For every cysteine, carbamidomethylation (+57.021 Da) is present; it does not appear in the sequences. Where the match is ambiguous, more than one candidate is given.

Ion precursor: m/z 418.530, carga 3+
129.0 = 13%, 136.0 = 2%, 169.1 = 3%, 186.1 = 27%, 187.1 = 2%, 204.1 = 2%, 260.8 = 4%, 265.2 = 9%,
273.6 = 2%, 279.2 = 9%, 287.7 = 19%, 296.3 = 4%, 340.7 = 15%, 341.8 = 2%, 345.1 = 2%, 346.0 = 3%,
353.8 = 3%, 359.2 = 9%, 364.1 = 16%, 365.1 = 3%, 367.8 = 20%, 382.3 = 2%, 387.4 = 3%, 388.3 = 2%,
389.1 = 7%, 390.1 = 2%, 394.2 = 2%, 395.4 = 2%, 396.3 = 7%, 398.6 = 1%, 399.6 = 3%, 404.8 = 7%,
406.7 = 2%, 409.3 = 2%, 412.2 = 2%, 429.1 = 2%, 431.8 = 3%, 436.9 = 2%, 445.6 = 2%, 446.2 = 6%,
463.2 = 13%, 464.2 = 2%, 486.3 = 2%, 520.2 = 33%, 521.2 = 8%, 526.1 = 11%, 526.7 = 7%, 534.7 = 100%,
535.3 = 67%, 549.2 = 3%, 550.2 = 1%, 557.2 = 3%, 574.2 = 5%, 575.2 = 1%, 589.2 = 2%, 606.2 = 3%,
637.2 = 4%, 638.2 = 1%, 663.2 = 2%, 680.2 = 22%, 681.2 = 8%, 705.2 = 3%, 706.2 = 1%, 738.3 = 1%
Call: GKPYQCGVCGK
Confidence in the match: 99%
Mods: only the fixed ones | Elemental formula: C52H84N16O16S2 | Theoretical neutral mass: 1252.5693 Da | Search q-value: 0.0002 | Observed mass: 1252.568 Da
Fragment matches: 129.0 is y1-H2O; 169.1 is b2-NH3; 186.1 is b2; 260.8 is y5(2+); 265.2 is b3-H2O; 287.7 is b5(2+); 340.7 is y6(2+); 364.1 is y3; 365.1 is y3 13C; 367.8 is b6(2+); 404.8 is y7(2+); 445.6 is b8(2+); 463.2 is y4; 464.2 is y4 13C; 486.3 is y8(2+); 520.2 is y5; 521.2 is y5 13C; 526.1 is b9(2+) or y9-NH3(2+); 534.7 is y9(2+); 557.2 is b5-NH3; 574.2 is b5; 575.2 is b5 13C; 663.2 is y6-NH3; 680.2 is y6; 681.2 is y6 13C

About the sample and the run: Conditions of this sample: run type: standard; material: synthetic tryptic peptide pool. Precursors were fragmented using CID; instrument: Orbitrap Fusion ETD. Fragment tolerance: 0.5 m/z. Origin: chemical peptide synthesis.